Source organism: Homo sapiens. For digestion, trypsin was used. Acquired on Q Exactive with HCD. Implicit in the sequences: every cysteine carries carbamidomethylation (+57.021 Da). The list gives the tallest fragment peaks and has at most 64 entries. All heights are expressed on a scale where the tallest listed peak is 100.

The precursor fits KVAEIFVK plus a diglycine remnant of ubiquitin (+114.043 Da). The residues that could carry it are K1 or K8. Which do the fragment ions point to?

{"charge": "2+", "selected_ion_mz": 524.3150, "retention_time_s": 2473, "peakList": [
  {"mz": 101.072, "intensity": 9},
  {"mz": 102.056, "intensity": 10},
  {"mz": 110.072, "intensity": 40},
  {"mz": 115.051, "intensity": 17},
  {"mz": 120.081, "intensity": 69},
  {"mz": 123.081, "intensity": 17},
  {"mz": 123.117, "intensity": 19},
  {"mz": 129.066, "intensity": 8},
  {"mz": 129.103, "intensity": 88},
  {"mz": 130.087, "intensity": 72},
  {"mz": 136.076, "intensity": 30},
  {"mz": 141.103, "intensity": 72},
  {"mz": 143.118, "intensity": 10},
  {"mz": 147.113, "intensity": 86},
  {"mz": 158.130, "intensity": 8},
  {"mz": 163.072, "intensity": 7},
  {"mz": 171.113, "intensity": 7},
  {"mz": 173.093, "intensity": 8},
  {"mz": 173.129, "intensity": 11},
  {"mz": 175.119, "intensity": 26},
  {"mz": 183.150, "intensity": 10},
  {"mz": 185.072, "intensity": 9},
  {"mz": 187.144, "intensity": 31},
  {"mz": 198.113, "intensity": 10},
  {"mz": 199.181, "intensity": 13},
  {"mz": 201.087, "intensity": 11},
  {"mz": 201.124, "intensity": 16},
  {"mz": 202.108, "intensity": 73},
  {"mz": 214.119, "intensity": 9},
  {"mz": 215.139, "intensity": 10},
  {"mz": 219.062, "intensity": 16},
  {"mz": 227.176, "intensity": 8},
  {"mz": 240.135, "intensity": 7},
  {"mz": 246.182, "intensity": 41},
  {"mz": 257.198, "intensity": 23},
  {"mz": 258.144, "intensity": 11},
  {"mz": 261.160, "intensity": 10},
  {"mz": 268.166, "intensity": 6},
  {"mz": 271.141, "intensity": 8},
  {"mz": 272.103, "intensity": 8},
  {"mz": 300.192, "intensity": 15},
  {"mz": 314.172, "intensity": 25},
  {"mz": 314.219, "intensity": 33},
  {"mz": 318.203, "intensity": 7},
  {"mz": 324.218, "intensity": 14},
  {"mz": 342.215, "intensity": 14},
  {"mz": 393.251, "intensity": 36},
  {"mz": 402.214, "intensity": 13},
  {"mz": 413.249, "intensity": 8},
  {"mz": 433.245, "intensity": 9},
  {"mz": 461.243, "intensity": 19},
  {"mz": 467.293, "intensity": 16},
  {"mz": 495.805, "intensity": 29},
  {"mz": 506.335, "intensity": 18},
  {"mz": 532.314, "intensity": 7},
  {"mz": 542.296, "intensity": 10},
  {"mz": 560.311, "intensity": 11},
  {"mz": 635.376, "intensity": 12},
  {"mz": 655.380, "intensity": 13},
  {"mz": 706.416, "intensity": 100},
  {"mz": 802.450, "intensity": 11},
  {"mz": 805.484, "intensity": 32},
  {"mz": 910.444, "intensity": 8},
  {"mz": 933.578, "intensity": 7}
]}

It sits on K1: K[GG]VAEIFVK. The assignment to K1 agrees with y1 at 147.113, y2 at 246.182 and y6 at 706.416, while the assignment to K8 does not.

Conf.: 99%
What each peak is: y1 = 147.11, y2 = 246.18, y3 = 393.25, y4 = 506.34, y5 = 635.38, y6 = 706.42, y7 = 805.48, b2 = 342.22, b3 = 413.25, b4 = 542.30, b5 = 655.38, b6 = 802.45, y1-H2O = 129.10, y1-NH3 = 130.09, a2 = 314.22, int AEI = 314.17, int AEIF = 461.24, immonium E = 102.06, immonium F = 120.08